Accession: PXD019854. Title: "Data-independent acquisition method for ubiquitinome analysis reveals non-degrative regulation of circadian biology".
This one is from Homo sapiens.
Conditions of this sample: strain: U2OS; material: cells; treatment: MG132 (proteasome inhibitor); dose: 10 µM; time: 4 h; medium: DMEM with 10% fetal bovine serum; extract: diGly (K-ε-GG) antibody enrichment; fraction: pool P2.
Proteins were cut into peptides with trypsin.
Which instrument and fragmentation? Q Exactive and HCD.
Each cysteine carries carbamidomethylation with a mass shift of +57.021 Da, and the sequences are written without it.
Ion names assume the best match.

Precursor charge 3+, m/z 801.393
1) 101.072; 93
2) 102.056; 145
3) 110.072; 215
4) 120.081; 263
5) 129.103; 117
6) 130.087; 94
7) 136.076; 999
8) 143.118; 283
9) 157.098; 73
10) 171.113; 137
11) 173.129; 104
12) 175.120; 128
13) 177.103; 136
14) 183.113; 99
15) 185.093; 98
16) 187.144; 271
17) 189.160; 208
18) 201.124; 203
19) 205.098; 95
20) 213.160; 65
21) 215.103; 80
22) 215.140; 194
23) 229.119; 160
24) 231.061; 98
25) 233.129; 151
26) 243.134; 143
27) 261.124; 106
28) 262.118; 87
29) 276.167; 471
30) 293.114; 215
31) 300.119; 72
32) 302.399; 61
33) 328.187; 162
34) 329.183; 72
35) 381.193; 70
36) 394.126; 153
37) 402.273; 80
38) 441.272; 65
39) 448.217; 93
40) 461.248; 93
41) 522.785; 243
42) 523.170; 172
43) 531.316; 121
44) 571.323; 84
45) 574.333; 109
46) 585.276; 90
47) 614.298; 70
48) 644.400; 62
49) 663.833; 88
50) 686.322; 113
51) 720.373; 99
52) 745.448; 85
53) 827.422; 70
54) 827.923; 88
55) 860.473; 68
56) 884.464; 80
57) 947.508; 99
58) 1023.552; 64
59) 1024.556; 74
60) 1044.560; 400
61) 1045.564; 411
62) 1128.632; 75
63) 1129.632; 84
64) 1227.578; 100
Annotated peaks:
y1 +R	175.120
y2 +T	276.167
y4 +GD	448.217
y5 +H	585.276
y6 +T	686.322
y10	1227.578
y10^2	614.298
y11^2 +V	663.833
y12^2 +L	720.373
y14^2 +DV	827.422
b2 +DD	231.061
b3 +Y	394.126
b4 +E	523.170
int(IDV)	328.187
int(LIDV)	441.272
immonium E	102.056
immonium H	110.072
immonium Y	136.076
y14^2 13C	827.923
Candidate sequences:
#1 DDYELIDVLVNNAK[GG]THGDTR (99%)
Formula: C101H160N30O38